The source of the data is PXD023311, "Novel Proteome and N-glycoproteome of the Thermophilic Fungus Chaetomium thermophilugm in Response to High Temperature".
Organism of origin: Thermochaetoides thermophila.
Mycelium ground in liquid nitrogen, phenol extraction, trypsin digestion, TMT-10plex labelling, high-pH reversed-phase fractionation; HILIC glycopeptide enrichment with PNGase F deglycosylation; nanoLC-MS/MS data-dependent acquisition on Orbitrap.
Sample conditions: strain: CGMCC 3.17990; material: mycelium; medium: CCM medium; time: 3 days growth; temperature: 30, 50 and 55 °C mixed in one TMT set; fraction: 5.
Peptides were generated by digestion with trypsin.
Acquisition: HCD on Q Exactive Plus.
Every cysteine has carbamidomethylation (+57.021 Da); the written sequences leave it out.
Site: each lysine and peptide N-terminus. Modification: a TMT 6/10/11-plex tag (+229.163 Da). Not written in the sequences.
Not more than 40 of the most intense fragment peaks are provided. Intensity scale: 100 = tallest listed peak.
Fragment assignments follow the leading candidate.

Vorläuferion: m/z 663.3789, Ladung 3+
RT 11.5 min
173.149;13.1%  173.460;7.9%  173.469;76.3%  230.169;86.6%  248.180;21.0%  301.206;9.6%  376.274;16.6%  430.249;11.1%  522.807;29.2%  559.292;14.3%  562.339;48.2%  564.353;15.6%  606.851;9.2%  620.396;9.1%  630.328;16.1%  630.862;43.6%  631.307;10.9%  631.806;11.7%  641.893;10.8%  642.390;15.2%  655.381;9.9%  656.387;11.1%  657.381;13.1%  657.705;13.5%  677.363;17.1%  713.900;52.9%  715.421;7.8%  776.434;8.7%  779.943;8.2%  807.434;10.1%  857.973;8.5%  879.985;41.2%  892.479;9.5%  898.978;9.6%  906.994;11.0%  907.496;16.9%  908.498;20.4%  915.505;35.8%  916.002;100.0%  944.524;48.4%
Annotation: nothing assigned
Proposed peptide: unassigned